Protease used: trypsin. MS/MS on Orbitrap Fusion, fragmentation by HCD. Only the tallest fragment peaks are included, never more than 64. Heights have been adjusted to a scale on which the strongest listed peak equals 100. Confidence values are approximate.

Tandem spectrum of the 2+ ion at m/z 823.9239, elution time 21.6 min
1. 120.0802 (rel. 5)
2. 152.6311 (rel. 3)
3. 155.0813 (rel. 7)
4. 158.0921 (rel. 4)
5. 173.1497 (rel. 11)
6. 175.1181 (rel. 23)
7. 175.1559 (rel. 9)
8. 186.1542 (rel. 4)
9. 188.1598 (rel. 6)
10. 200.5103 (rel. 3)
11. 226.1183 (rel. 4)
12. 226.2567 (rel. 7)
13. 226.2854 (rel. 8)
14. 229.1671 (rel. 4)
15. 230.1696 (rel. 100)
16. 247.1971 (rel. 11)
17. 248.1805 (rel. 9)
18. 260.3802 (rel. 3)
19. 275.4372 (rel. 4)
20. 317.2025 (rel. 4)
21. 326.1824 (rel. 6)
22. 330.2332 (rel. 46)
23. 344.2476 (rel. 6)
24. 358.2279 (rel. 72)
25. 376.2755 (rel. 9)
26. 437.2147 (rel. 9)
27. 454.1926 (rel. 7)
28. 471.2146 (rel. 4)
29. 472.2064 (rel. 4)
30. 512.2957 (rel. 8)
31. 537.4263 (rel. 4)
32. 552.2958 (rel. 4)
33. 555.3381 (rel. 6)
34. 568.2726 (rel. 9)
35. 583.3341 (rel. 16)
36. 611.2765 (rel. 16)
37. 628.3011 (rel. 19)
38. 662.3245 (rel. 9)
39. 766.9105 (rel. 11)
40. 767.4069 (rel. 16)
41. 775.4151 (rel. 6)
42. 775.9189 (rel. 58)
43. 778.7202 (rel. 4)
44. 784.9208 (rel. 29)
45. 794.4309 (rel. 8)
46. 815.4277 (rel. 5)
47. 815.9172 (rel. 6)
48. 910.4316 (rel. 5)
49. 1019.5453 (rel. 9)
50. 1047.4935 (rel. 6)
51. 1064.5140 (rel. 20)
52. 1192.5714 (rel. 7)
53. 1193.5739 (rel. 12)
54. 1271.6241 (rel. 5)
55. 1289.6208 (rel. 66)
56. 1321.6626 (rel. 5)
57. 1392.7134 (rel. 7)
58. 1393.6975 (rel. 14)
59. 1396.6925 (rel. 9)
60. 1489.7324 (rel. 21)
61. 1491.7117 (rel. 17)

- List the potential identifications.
  (+229.16)-QPGAPGGPQPPGSDR
Match confidence: 99%

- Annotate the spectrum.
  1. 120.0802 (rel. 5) [?]
2. 152.6311 (rel. 3) [?]
3. 155.0813 (rel. 7) [internal-PG]
4. 158.0921 (rel. 4) [y1-NH3]
5. 173.1497 (rel. 11) [?]
6. 175.1181 (rel. 23) [y1]
7. 175.1559 (rel. 9) [?]
8. 186.1542 (rel. 4) [?]
9. 188.1598 (rel. 6) [?]
10. 200.5103 (rel. 3) [?]
11. 226.1183 (rel. 4) [internal-PQ]
12. 226.2567 (rel. 7) [?]
13. 226.2854 (rel. 8) [?]
14. 229.1671 (rel. 4) [?]
15. 230.1696 (rel. 100) [cleaved tag]
16. 247.1971 (rel. 11) [?]
17. 248.1805 (rel. 9) [?]
18. 260.3802 (rel. 3) [?]
19. 275.4372 (rel. 4) [?]
20. 317.2025 (rel. 4) [?]
21. 326.1824 (rel. 6) [?]
22. 330.2332 (rel. 46) [a1]
23. 344.2476 (rel. 6) [?]
24. 358.2279 (rel. 72) [b1]
25. 376.2755 (rel. 9) [?]
26. 437.2147 (rel. 9) [internal-PGGPQ]
27. 454.1926 (rel. 7) [internal-PPGSD]
28. 471.2146 (rel. 4) [?]
29. 472.2064 (rel. 4) [?]
30. 512.2957 (rel. 8) [b3]
31. 537.4263 (rel. 4) [?]
32. 552.2958 (rel. 4) [?]
33. 555.3381 (rel. 6) [a4]
34. 568.2726 (rel. 9) [y12 2+]
35. 583.3341 (rel. 16) [b4]
36. 611.2765 (rel. 16) [y6-NH3]
37. 628.3011 (rel. 19) [y6]
38. 662.3245 (rel. 9) [?]
39. 766.9105 (rel. 11) [?]
40. 767.4069 (rel. 16) [?]
41. 775.4151 (rel. 6) [?]
42. 775.9189 (rel. 58) [?]
43. 778.7202 (rel. 4) [?]
44. 784.9208 (rel. 29) [?]
45. 794.4309 (rel. 8) [b7]
46. 815.4277 (rel. 5) [?]
47. 815.9172 (rel. 6) [?]
48. 910.4316 (rel. 5) [y9]
49. 1019.5453 (rel. 9) [b9]
50. 1047.4935 (rel. 6) [y11-NH3]
51. 1064.5140 (rel. 20) [y11]
52. 1192.5714 (rel. 7) [y13]
53. 1193.5739 (rel. 12) [?]
54. 1271.6241 (rel. 5) [y14-H2O]
55. 1289.6208 (rel. 66) [y14]
56. 1321.6626 (rel. 5) [?]
57. 1392.7134 (rel. 7) [?]
58. 1393.6975 (rel. 14) [?]
59. 1396.6925 (rel. 9) [?]
60. 1489.7324 (rel. 21) [?]
61. 1491.7117 (rel. 17) [?]